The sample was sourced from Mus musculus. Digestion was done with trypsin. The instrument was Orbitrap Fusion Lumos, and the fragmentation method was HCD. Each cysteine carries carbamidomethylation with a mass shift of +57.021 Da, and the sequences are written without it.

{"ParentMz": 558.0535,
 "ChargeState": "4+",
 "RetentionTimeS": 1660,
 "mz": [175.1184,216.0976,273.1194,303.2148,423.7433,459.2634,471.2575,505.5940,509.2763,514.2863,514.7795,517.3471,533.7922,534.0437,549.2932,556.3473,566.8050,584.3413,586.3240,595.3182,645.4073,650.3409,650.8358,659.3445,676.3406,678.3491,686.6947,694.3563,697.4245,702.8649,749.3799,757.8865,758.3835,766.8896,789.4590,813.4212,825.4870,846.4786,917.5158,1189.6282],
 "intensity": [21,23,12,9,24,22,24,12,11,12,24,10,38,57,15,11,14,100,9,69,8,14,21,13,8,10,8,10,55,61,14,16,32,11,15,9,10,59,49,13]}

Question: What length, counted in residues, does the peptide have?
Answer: The peptide has 22 residues.

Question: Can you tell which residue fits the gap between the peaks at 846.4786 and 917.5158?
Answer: They sit 71.0372 apart, and that matches alanine (A) (residue mass 71.0371).

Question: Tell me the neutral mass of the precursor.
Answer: Neutral mass = 4 × (m/z − 1.00728) = 2228.185 Da.

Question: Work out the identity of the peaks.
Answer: y1 +R at 175.1184, y2 +K at 303.2148, y4 +TL at 517.3471, y5 +Q at 645.4073, y7 +GS at 789.4590, y8 +G at 846.4786, y8^2 at 423.7433, y9 +A at 917.5158, y9^2 at 459.2634, y11^2 +SQ at 566.8050, y12 +G at 1189.6282, y12^2 at 595.3182, y13^2 +Q at 659.3445, y14^2 +S at 702.8649, y15^2 +Q at 766.8896, b5 at 471.2575, b6 +L at 584.3413, b7 +L at 697.4245, b8 +Q at 825.4870, b11^2 +SQG at 549.2932, b16^2 at 749.3799, y10-H2O^2 at 514.2863, y10-NH3^2 at 514.7795, y13-H2O^2 at 650.3409, y13-NH3^2 at 650.8358, y14-NH3^2 at 694.3563, y15-H2O^2 at 757.8865, y15-NH3^2 at 758.3835, a6 at 556.3473, int. QS at 216.0976, int. SQG at 273.1194

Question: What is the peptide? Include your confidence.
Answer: KAAAELLQSQGSQAGGSQTLKR - firm, 99%

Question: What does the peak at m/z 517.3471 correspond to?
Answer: Peak at m/z 517.3471, assigned y4: the last 4 residues (TLKR), charge 1+.

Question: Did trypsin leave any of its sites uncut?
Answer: Yes: after K1 and K21 (2 in all).

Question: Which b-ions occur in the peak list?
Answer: b5, b6, b7, b8, b11 and b16.

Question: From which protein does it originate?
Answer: Septin-6 (Septin6, Q9R1T4), residues 400 to 421.